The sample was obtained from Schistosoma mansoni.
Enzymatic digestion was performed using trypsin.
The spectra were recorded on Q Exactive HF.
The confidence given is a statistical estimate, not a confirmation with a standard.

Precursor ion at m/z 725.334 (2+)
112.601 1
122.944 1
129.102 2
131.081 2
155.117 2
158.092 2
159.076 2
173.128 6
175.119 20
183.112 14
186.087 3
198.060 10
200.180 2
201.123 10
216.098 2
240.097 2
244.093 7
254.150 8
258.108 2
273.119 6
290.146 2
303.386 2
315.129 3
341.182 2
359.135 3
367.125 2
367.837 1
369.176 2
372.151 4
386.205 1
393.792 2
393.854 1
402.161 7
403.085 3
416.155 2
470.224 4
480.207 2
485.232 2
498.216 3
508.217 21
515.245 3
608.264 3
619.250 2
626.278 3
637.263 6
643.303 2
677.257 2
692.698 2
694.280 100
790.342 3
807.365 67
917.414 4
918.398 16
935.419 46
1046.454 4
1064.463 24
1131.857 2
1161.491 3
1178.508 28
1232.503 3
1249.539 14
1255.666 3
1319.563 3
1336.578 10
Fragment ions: 175.119 -> y1 +R | 290.146 -> y2 +D | 508.217 -> y4 +SM | 637.263 -> y5 +E | 694.280 -> y6 +G | 807.365 -> y7 +L | 935.419 -> y8 +Q | 1064.463 -> y9 +E | 1178.508 -> y10 +N | 1249.539 -> y11 +A | 1336.578 -> y12 +S | 201.123 -> b2 +LS | 386.205 -> b4 +AN | 515.245 -> b5 +E | 643.303 -> b6 +Q | 158.092 -> y1-NH3 | 273.119 -> y2-NH3 | 619.250 -> y5-H2O | 677.257 -> y6-NH3 | 790.342 -> y7-NH3 | 917.414 -> y8-H2O | 918.398 -> y8-NH3 | 1046.454 -> y9-H2O | 1161.491 -> y10-NH3 | 183.112 -> b2-H2O | 254.150 -> b3-H2O | 369.176 -> b4-NH3 | 498.216 -> b5-NH3 | 626.278 -> b6-NH3 | 173.128 -> a2 | 131.081 -> internal SA-CO | 159.076 -> internal SA | 186.087 -> internal AN | 216.098 -> internal NE-CO | 240.097 -> internal EQ-H2O | 244.093 -> internal NE | 258.108 -> internal EQ | 315.129 -> internal ANE | 372.151 -> internal NEQ | 402.161 -> internal SANE | 485.232 -> internal NEQL
Likeliest peptide: LSANEQLGESMDR - 0.99
Formula: C57H96N18O24S
Theoretical neutral mass: 1448.6566 Da
Intensity explained: 89%
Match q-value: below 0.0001
Precursor neutral mass: 1448.653 Da